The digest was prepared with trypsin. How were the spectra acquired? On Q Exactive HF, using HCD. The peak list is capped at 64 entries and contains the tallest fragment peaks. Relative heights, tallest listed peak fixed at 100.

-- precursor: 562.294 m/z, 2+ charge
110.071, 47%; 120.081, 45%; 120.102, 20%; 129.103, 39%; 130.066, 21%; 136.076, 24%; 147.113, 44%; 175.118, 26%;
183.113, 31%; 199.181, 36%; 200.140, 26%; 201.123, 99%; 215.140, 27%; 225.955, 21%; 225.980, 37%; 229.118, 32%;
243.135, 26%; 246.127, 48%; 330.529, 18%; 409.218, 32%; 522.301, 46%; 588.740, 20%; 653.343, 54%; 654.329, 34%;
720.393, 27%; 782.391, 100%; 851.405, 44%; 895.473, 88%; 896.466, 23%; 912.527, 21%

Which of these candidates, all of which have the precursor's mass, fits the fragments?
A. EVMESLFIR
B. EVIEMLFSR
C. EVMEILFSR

B
The b and y ion matches total 3 for A, 7 for B and 5 for C.

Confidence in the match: 99%
Peak labels:
imm F 120.081
y1 175.118
a2 201.123
int(IE-CO) 215.140
b2 229.118
int(IE) 243.135
y3 409.218
y4 522.301
y5 653.343
y6 782.391
y7 895.473